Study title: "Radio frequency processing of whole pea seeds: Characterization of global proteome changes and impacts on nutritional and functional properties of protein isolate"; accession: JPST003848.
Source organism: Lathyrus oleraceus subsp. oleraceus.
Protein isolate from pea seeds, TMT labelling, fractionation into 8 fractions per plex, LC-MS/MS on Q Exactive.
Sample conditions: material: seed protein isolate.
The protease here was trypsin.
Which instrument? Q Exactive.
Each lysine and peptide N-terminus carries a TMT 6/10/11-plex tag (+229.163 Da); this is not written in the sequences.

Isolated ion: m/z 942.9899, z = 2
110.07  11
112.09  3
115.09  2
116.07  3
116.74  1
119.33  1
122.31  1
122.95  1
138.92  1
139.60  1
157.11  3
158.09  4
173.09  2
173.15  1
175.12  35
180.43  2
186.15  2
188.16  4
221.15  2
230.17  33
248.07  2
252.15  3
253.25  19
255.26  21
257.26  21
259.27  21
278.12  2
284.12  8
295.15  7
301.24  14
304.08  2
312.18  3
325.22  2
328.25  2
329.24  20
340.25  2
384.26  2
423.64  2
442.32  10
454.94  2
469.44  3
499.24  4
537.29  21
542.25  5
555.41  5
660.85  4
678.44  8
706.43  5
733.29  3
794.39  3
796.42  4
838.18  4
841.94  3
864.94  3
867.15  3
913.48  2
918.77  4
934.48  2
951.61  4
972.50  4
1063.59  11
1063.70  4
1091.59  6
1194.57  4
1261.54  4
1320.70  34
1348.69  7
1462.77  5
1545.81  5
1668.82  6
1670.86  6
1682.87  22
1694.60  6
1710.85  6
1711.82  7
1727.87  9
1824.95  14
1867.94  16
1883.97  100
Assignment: VLLEQQEQEPQHR with a sodium ion in place of a proton (+21.982 Da) (unlocalised)
Probability correct: 90%
What each peak is: 175.12 [y1 +R], 312.18 [y2 +H], 537.29 [y4 +PQ], 794.39 [y6 +QE], 329.24 [b1 +V], 442.32 [b2 +L], 555.41 [b3 +L], 706.43 [b4 +E[Cation:Na]], 1091.59 [b7 +QQE], 1348.69 [b9 +QE], 1710.85 [b12 +PQH], 157.11 [y1-H2O], 158.09 [y1-NH3], 295.15 [y2-NH3], 301.24 [a1], 678.44 [a4], 1063.59 [a7], 1320.70 [a9], 1682.87 [a12], 934.48 [p-NH3^2+], 110.07 [immonium H], 112.09 [immonium R-NH3], 230.17 [tag ion]